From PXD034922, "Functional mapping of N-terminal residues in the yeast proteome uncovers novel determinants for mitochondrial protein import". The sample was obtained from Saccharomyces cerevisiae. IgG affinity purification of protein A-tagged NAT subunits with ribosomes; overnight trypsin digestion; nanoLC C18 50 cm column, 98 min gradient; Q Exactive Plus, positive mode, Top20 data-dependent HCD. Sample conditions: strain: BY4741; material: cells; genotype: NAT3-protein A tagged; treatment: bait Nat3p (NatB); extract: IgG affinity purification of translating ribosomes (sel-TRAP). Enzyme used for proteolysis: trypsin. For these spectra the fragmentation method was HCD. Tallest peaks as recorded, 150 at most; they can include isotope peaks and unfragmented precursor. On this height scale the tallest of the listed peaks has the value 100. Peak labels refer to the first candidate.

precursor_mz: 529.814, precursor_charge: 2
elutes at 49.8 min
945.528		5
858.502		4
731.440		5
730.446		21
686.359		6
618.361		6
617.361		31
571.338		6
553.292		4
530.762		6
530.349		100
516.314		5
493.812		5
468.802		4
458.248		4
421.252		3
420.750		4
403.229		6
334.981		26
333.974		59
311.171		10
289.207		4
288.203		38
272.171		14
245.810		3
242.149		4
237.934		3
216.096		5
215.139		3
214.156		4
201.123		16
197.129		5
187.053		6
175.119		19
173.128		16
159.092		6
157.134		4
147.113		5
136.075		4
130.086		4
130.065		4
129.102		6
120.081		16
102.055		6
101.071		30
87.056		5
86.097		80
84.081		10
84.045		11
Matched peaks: 175.119 = y1, 288.203 = y2, 403.229 = y3, 516.314 = y4, 617.361 = y5, 730.446 = y6, 858.502 = y7, 945.528 = y8, 201.123 = b2, 420.750 = y7-H2O^2, 311.171 = b3-H2O, 173.128 = a2, 197.129 = int(LT-H2O), 214.156 = int(QL-CO), 215.139 = int(LT), 216.096 = int(SQ), 242.149 = int(QL), 84.045 = immonium Q-NH3, 86.097 = immonium L/I, 101.071 = immonium Q, 289.207 = y2 M+1, 421.252 = y7-H2O^2 M+1, 618.361 = y5 M+1
Sequence: LSQLTLDLR 99%
PTMs: none | Elemental formula: C46H83N13O15 | Intensity explained: 51% | Cleavages seen: 8 of 8 | Species: Saccharomyces cerevisiae | Neutral mass: 1057.613 Da